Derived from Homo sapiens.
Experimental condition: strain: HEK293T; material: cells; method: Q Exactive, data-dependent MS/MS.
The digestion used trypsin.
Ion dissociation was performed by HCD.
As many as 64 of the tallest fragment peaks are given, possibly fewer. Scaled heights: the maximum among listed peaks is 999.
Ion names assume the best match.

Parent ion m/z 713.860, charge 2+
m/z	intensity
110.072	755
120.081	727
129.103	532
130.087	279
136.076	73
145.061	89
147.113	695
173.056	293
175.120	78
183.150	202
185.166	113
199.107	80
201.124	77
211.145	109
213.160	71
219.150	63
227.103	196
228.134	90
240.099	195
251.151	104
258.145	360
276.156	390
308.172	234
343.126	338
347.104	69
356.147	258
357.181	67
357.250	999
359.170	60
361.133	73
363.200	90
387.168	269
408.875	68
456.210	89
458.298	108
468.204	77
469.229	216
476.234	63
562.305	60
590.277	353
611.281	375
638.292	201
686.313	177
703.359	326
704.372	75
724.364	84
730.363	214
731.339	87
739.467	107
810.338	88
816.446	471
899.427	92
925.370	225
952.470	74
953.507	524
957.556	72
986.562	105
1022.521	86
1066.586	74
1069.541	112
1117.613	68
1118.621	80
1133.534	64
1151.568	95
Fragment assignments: 110.072 = immonium H; 129.103 = y1-H2O; 130.087 = y1-NH3; 145.061 = a1; 147.113 = y1; 173.056 = b1; 228.134 = internal IN; 251.151 = internal LH; 258.145 = y2-H2O; 276.156 = y2; 343.126 = b3-H2O; 361.133 = b3; 456.210 = b4-H2O; 476.234 = y4; 590.277 = y5; 611.281 = b5; 703.359 = y6; 724.364 = b6; 816.446 = y7; 953.507 = y8; 1022.521 = b9; 1066.586 = y9; 1151.568 = b10
Proposed sequence: (carb)-ESTLHLINAEEK (high, 90%)
PTMs: carbamylation on the N-terminus | Matched intensity: 51% | Backbone bonds with an ion: 10 of 11 | Species: Homo sapiens